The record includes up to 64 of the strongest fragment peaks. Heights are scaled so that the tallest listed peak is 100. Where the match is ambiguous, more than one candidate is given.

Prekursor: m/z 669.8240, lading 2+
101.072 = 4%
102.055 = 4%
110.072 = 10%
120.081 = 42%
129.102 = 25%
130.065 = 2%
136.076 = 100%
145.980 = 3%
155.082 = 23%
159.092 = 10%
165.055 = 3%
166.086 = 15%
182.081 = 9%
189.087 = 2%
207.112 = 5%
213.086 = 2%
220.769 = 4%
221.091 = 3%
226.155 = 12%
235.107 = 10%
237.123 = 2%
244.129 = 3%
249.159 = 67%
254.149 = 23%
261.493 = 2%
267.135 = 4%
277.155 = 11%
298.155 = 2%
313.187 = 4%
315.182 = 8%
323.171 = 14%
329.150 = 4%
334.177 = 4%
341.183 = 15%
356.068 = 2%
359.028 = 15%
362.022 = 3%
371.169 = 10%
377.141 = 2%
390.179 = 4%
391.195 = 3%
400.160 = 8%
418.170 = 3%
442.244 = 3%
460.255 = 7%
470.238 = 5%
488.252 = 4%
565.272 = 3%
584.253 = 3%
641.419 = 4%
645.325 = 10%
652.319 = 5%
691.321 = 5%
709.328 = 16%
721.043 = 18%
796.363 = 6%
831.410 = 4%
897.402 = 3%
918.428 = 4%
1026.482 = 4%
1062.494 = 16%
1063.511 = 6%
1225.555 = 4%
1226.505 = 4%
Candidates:
  IYGSSWKYSTF | 0.99
Modifications: none; Molecular formula: C65H87N13O18; Mass error: +3.2 ppm; Intensity explained: 50%; Neutral mass: 1337.633 Da
Fragment matches:
m/z 120.081: immonium F
m/z 136.076: immonium Y
m/z 159.092: immonium W
m/z 166.086: y1
m/z 189.087: ST internal
m/z 221.091: YG internal
m/z 249.159: a2
m/z 267.135: y2
m/z 277.155: b2
m/z 315.182: WK internal
m/z 323.171: y5 2+
m/z 334.177: b3
m/z 418.170: GSSW internal
m/z 645.325: y5
m/z 831.410: y6
m/z 918.428: y7
m/z 1062.494: y9
m/z 1225.555: y10

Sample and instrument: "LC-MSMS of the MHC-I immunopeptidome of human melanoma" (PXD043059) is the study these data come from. This sample is of Homo sapiens origin. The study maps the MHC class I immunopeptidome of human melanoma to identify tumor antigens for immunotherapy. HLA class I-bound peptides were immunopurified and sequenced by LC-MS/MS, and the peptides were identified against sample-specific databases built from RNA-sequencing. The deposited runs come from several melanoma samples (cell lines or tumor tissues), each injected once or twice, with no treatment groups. A protease was not used on the sample before the peptides were measured. Which instrument? orbitrap.